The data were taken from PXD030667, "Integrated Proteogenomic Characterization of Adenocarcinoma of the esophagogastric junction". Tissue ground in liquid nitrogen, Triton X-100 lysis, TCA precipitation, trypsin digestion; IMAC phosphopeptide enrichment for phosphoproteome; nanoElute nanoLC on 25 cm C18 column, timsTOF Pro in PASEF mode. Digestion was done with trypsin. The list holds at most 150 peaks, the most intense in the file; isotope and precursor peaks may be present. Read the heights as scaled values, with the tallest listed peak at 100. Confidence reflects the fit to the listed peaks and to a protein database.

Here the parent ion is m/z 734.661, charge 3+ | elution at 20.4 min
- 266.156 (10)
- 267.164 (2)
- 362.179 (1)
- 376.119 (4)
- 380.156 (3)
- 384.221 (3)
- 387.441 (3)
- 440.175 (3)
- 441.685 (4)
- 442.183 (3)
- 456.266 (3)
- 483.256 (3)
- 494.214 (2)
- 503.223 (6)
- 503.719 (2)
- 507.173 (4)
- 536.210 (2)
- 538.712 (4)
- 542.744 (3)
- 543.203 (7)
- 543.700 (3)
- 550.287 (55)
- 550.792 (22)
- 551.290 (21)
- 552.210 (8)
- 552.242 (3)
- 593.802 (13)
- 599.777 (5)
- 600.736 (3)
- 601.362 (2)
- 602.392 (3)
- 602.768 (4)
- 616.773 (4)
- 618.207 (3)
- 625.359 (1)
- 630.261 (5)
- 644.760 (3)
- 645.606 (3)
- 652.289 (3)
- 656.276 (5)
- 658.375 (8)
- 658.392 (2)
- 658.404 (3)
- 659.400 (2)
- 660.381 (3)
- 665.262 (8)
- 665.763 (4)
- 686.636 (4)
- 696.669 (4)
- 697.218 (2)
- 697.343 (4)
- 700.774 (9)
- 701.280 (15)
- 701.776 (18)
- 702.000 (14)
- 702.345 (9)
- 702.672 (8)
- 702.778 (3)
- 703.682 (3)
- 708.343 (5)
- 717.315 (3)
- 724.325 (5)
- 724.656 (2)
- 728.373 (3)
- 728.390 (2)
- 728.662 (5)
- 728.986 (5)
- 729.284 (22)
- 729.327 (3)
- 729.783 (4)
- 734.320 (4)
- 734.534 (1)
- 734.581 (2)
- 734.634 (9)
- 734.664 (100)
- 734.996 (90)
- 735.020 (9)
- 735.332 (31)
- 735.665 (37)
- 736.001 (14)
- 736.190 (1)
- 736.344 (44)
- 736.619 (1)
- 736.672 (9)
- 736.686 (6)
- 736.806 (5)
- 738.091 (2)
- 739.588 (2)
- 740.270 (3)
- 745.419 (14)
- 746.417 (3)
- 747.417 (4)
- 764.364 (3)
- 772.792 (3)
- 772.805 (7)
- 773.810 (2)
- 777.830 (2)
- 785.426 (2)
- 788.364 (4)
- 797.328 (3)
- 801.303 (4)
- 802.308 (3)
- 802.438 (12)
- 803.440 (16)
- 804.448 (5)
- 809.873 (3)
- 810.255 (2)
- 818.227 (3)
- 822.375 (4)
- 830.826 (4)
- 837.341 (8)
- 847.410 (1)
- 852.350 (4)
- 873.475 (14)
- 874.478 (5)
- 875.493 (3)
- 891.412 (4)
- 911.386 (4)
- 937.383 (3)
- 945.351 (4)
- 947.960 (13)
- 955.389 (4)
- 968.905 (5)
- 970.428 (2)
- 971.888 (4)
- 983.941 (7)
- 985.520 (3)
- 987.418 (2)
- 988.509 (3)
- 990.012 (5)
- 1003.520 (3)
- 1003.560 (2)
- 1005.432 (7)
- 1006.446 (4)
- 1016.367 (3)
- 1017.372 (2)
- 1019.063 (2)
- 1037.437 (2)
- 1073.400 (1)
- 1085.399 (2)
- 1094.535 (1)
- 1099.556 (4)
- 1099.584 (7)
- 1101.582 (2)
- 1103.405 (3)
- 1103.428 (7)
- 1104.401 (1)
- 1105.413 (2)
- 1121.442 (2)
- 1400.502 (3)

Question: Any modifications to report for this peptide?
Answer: Modified: yes (phosphorylation on S8).

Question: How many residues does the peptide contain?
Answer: The peptide is 24 residues long.

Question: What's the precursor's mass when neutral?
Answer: The m/z less the proton mass (1.00728), all multiplied by 3, is 2200.961 Da.

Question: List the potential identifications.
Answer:
1. KHPGGGES[Phospho]DASPEAGSGGGGVALK (95%)
2. KHPGGGESDAS[Phospho]PEAGSGGGGVALK (5%)
Same sequence; the site is what is uncertain.

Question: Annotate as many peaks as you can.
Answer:
- y7, 601.36
- y8, 658.38
- y9, 745.42
- y10, 802.44
- y11, 873.48
- y13, 1099.58
- y13++, 550.29
- y14++, 593.80
- y22++, 968.91
- y23++, 1037.44
- b2, 266.16
- b9, 945.35
- b10, 1016.37
- b11, 1103.41
- b11++, 552.21
- b12++, 600.74
- b13++, 665.26
- b14++, 700.77
- b15++, 729.28
- b16++, 772.81
- b17++, 801.30
- b22++, 971.89
- y9-NH3, 728.39
- y10-NH3, 785.43
- y21-H2O++, 911.39
- b11-H3PO4, 1005.43
- b11-H2O, 1085.40
- b11-H3PO4++, 503.22
- b11-H2O++, 543.20
- p-H3PO4+++, 702.00
- p-H2O+++, 728.66
- p-NH3+++, 728.99
- p+++, 734.66
- b11-H2O++ 13C, 543.70
- y13++ 13C, 550.79
- y13++ 13C2, 551.29
- b13++ 13C, 665.76
- b14++ 13C, 701.28
- b14++ 13C2, 701.78
- p-NH3+++ 13C, 729.33
- b15++ 13C, 729.78
- p+++ 13C, 735.00
- p+++ 13C2, 735.33
- p+++ 13C3, 735.67
- y9 13C, 746.42
- y11 13C, 874.48
- b10 13C, 1017.37
- b11 13C, 1104.40
- b11 13C2, 1105.41

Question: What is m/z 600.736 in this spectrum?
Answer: m/z 600.736 corresponds to b12++, i.e. the first 12 residues (KHPGGGESDASP), charge 2+.

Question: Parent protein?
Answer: Large neutral amino acids transporter small subunit 2 (SLC7A8, Q9UHI5), residues 14 to 37.

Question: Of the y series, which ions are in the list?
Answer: y7, y8, y9, y10, y11, y13, y14, y22 and y23.

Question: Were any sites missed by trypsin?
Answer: The sequence shows 1: after K1.